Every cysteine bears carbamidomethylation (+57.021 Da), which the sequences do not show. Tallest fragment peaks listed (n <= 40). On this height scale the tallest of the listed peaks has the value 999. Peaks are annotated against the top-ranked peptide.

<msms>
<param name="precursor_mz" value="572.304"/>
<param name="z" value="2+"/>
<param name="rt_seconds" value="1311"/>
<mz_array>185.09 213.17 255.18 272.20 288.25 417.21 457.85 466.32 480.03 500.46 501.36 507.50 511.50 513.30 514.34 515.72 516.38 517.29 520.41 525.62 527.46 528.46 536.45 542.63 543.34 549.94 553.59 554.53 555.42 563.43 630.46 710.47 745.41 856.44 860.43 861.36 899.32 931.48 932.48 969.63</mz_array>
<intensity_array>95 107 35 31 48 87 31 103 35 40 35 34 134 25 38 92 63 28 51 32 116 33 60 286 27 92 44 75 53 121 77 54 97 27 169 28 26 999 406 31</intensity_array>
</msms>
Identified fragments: 185.09 is a2, 213.17 is b2, 288.25 is y2, 417.21 is y3, 466.32 is y8^2, 514.34 is b5, 515.72 is y9^2, 516.38 is y4, 517.29 is y4 iso1, 563.43 is precursor-H2O^2, 630.46 is y5, 710.47 is b7-NH3, 745.41 is y6, 856.44 is b8, 860.43 is y7, 861.36 is y7 iso1, 931.48 is y8, 932.48 is y8 iso1, 969.63 is b9
Candidate: LVADDNVEIR - 99%
Modifications: none; Formula: C48H82N14O18; Theoretical neutral mass: 1142.5932 Da; Bond coverage: 9 of 9; Protein: HPr kinase/phosphorylase (hprK, P60700); Neutral mass: 1142.593 Da

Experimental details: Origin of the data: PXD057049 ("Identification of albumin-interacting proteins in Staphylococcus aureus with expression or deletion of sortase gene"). This one is from Staphylococcus aureus. Sample details: genotype: srtA deletion; treatment: albumin bait; extract: albumin pull-down. Digestion protease: trypsin. Instrument: LTQ Orbitrap Elite, CID. MS2 resolution: low (0.5 m/z tolerance).